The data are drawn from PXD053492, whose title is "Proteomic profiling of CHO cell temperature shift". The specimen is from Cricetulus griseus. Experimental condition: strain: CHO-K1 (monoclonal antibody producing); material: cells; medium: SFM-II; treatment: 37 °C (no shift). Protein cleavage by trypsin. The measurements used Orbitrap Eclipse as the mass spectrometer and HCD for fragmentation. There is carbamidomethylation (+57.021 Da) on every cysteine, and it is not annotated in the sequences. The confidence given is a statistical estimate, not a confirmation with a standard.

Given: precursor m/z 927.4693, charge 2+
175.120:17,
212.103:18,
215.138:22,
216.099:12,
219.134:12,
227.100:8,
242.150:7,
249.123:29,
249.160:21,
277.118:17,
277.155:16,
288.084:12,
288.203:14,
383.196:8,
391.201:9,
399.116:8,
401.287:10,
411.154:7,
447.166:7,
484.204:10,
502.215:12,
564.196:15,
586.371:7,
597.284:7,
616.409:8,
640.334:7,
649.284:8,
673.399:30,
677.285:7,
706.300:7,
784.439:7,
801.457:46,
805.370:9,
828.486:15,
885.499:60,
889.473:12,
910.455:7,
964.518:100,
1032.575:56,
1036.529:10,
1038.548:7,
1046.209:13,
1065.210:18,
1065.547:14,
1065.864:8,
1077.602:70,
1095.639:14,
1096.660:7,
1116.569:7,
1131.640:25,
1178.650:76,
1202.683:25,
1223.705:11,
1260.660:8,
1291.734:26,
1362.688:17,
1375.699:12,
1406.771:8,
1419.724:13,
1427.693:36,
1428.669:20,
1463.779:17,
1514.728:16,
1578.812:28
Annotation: 175.120 is y(1) +R, 288.203 is y(2) +L, 401.287 is y(3) +I, 586.371 is y(5) +NA, 673.399 is y(6) +S, 801.457 is y(7) +Q, 964.518 is y(8) +Y, 1077.602 is y(9) +L, 1178.650 is y(10) +T, 1291.734 is y(11) +I, 1406.771 is y(12) +D, 1463.779 is y(13) +G, 1578.812 is y(14) +D, 288.084 is int(DGD)
What it could be: {"FQDGDITLYQSNAILR": "99%"}
PTMs: none | Elemental formula: C82H128N22O27 | Calculated monoisotopic mass: 1852.9319 Da | Matched intensity: 39% | Backbone bonds with an ion: 13 of 15 | Measured neutral mass: 1852.924 Da | Stretches of unproven order: F1-Q2, N12-A13